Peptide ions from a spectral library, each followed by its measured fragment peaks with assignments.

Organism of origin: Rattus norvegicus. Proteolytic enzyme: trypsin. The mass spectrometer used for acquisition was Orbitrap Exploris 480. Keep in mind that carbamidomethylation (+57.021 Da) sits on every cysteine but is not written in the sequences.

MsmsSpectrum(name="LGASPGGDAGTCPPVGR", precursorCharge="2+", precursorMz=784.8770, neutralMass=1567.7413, mzs=[127.09, 129.07, 129.10, 131.08, 136.08, 147.11, 155.08, 157.10, 159.08, 169.13, 171.11, 175.12, 185.09, 195.11, 197.13, 201.12, 212.10, 216.10, 226.32, 232.14, 240.13, 242.11, 242.15, 246.16, 258.14, 276.16, 281.12, 284.16, 301.19, 311.17, 314.21, 327.13, 329.18, 369.25, 370.17, 389.24, 397.24, 398.17, 414.16, 428.26, 482.33, 502.32, 510.33, 525.31, 538.22, 589.35, 611.37, 611.78, 620.79, 639.37, 644.31, 655.30, 664.31, 685.34, 688.42, 716.27, 766.87, 843.41, 914.45, 1029.48, 1086.50, 1143.52, 1240.57, 1327.61], intensities=[3, 3, 12, 4, 3, 4, 7, 5, 8, 5, 28, 17, 4, 3, 11, 3, 6, 10, 10, 15, 5, 3, 21, 3, 5, 3, 4, 17, 7, 13, 3, 26, 11, 5, 3, 11, 22, 6, 4, 10, 8, 6, 17, 64, 3, 16, 4, 15, 90, 12, 5, 6, 14, 22, 3, 6, 3, 44, 42, 14, 23, 42, 100, 7], ion=["int. PG-CO", "int. GA", "int. VG-CO", "int. AS-CO", "", "", "int. PG", "int. VG", "int. AS", "int. PV-CO", "b2", "y1", "int. SP", "int. PP", "int. PV", "", "int. PGG", "int. GAS", "", "y2", "", "int. SPG", "b3", "", "", "", "", "", "a4", "b4-H2O", "", "int. PGGD", "b4", "", "", "", "", "int. PGGDA", "", "y4", "", "", "", "y5", "", "", "", "y13-H2O²⁺", "y13²⁺", "", "", "b8", "y14²⁺", "y6", "", "", "", "y8", "y9", "y10", "y11", "y12", "y13", "y14"])
ID confidence: 99%

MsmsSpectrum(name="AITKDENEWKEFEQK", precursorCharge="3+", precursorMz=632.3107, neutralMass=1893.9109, mzs=[120.08, 129.07, 129.10, 130.06, 136.08, 143.08, 147.11, 157.13, 159.09, 169.13, 175.09, 175.12, 178.05, 185.13, 185.16, 195.11, 226.33, 228.17, 230.15, 240.10, 242.15, 246.13, 258.11, 258.14, 275.17, 304.16, 345.18, 386.20, 488.16, 551.28, 570.94, 595.98, 598.97, 639.00, 644.67, 645.00, 680.33, 701.36, 707.03, 717.30, 738.88, 756.05, 808.42, 838.46, 847.39, 915.51, 960.53, 994.50, 1021.42, 1262.64, 1325.62, 1347.69, 1366.63, 1436.63, 1475.76, 1481.65, 1537.74, 1603.85, 1609.75, 1666.79, 1674.89, 1710.80, 1801.84, 1931.99], intensities=[16, 8, 100, 4, 4, 3, 15, 53, 25, 2, 3, 10, 4, 14, 3, 3, 8, 3, 9, 6, 3, 3, 4, 12, 7, 4, 3, 3, 3, 7, 3, 3, 3, 5, 2, 4, 12, 3, 5, 4, 4, 5, 13, 4, 5, 3, 3, 8, 4, 8, 3, 3, 3, 3, 3, 13, 9, 3, 6, 18, 3, 14, 5, 3], ion=["immonium F", "", "y1-H2O", "", "", "", "y1", "a2", "immonium W", "", "", "", "", "b2", "", "", "", "", "int. TK", "int. EQ-H2O", "", "", "int. EQ", "y2-NH3", "y2", "", "int. TKD", "y3-H2O", "int. DENE", "y4", "y13³⁺", "", "", "", "", "", "y5", "", "", "", "", "", "y6", "", "y13-NH3²⁺", "", "", "y7", "", "", "", "", "y10", "", "", "y11", "", "", "y12", "", "", "y13", "", ""])
ID confidence: 99%

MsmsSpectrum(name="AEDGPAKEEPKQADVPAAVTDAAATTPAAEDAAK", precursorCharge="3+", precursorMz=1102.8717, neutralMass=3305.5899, mzs=[126.06, 129.10, 138.06, 147.11, 169.10, 173.09, 178.05, 201.09, 204.09, 226.32, 226.33, 240.13, 289.19, 311.21, 339.20, 342.18, 369.18, 404.21, 440.25, 484.20, 533.26, 540.28, 541.23, 555.28, 604.30, 612.30, 639.35, 697.35, 768.39, 772.38, 798.37, 832.40, 867.92, 873.43, 927.40, 952.47, 974.48, 1041.49, 1045.52, 1065.51, 1116.55, 1152.56, 1179.57, 1187.59, 1250.63, 1279.70, 1302.61, 1403.67, 1466.68, 1466.68, 1502.74, 1537.75, 1547.76, 1565.75, 1573.78, 1644.80, 1705.80, 1741.86, 1741.87, 1776.89, 1804.87, 1875.94, 2120.03, 2262.10], intensities=[8, 16, 9, 8, 19, 10, 7, 9, 19, 12, 57, 34, 8, 16, 22, 7, 10, 11, 8, 13, 10, 7, 9, 23, 12, 9, 18, 9, 10, 100, 11, 7, 7, 35, 54, 27, 53, 10, 66, 8, 45, 9, 8, 33, 11, 9, 30, 55, 18, 12, 18, 14, 12, 66, 10, 7, 20, 41, 10, 11, 34, 10, 8, 9], ion=["", "y1-H2O", "", "y1", "int. PA", "a2", "", "b2", "", "", "", "int. PAA", "y3", "", "int. VPAA", "", "int. PAAE", "y4", "int. PAAVT", "int. PAAED", "y5", "int. PKQAD", "b6", "int. PAKEE", "y6", "", "int. PKQADV", "", "", "y8", "b8", "", "", "y9", "b9", "b19²⁺", "y10", "", "y11", "", "y12", "b11", "", "y13", "", "", "y14", "y15", "b14", "", "y16", "a15", "", "b15", "y17", "y18", "", "y19", "", "a18", "b18", "", "b21", "b23"])
ID confidence: 99%

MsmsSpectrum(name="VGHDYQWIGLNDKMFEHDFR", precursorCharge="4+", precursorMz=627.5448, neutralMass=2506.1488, mzs=[120.08, 129.10, 130.07, 136.08, 143.12, 145.10, 147.11, 158.09, 159.09, 171.11, 173.09, 173.13, 175.12, 178.05, 185.09, 185.16, 186.09, 187.14, 201.09, 201.12, 210.02, 213.16, 215.14, 223.16, 226.32, 226.33, 233.16, 251.15, 256.13, 284.20, 300.16, 314.17, 322.19, 333.19, 528.27, 574.27, 609.34, 669.80, 700.30, 738.40, 785.36, 798.42, 837.45, 849.43, 850.38, 857.39, 886.38, 981.42, 993.57, 1076.58, 1077.58, 1078.58, 1099.54, 1109.52, 1192.63, 1224.55, 1253.67, 1278.65, 1279.66, 1397.71, 1508.70, 1526.74, 1666.88, 1696.86], intensities=[27, 37, 11, 26, 21, 6, 17, 19, 43, 18, 7, 14, 12, 36, 6, 100, 12, 15, 7, 9, 10, 51, 9, 8, 11, 23, 8, 10, 26, 7, 12, 6, 31, 11, 14, 6, 7, 8, 19, 8, 21, 6, 8, 9, 14, 12, 17, 16, 8, 8, 21, 33, 10, 10, 8, 6, 7, 11, 15, 6, 21, 7, 17, 7], ion=["immonium F", "a2", "", "immonium Y", "", "", "", "y1-NH3", "immonium W", "", "", "", "y1", "", "", "", "", "", "", "", "", "", "", "", "", "", "", "", "", "int. IGL", "", "", "y2", "", "", "y4", "", "y10²⁺", "b6", "", "", "", "", "", "y6", "", "b7", "y7", "", "", "", "", "", "y8", "", "y9", "", "", "", "", "y12", "b13", "", ""])
ID confidence: 99%